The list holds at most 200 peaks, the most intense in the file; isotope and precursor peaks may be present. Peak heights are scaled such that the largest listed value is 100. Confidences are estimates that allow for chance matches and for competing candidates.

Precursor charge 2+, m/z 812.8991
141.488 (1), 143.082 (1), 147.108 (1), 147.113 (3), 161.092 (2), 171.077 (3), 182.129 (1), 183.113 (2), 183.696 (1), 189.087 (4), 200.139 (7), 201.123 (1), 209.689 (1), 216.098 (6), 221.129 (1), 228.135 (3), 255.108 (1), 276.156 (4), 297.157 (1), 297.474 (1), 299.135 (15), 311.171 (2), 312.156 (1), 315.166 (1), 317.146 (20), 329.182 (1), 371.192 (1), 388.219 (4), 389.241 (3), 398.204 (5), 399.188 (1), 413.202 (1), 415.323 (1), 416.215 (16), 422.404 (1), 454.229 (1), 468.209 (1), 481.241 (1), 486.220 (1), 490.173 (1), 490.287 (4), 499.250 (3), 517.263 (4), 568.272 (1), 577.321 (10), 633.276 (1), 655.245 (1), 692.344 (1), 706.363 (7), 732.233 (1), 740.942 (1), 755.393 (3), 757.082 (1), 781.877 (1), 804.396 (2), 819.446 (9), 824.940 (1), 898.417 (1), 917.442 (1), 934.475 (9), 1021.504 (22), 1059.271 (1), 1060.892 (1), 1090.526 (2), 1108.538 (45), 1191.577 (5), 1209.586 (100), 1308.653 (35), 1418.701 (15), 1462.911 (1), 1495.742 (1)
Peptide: TSQVTSSDLESTLEK
Estimated confidence: firm
Modified residues: none | Elemental formula: C66H113N17O30 | Intensity explained: 93% | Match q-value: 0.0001 | From protein: Leucine-rich PPR motif-containing protein, mitochondrial (Lrpprc, Q6PB66) | Position in protein: 655-669 | Protein's organism: Mus musculus | Measured neutral mass: 1623.784 Da
Peak labels: 147.113: y1 +K | 276.156: y2 +E | 389.241: y3 +L | 490.287: y4 +T | 577.321: y5 +S | 706.363: y6 +E | 819.446: y7 +L | 934.475: y8 +D | 1021.504: y9 +S | 1108.538: y10 +S | 1209.586: y11 +T | 1308.653: y12 +V | 189.087: b2 +TS | 317.146: b3 +Q | 416.215: b4 +V | 517.263: b5 +T | 917.442: y8-NH3 | 1090.526: y10-H2O | 1191.577: y11-H2O | 1418.701: y13-H2O | 171.077: b2-H2O | 299.135: b3-H2O | 398.204: b4-H2O | 399.188: b4-NH3 | 499.250: b5-H2O | 161.092: a2 | 388.219: a4 | 183.113: int. VT-H2O | 200.139: int. QV-CO | 201.123: int. VT | 216.098: int. SQ | 228.135: int. QV | 297.157: int. SQV-H2O | 311.171: int. QVT-H2O | 315.166: int. SQV | 329.182: int. QVT

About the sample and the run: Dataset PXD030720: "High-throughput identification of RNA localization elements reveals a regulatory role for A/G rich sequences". Taxon: Mus musculus. Sample conditions: material: RNA pull-down eluate from differentiated neuronal cell lysate; extract: desthiobiotinylated RNA affinity purification. Enzymatic digestion was performed using trypsin. The peptides were measured on Q Exactive HF. Fragments with a clear isotope pattern were recalculated as singly charged ions.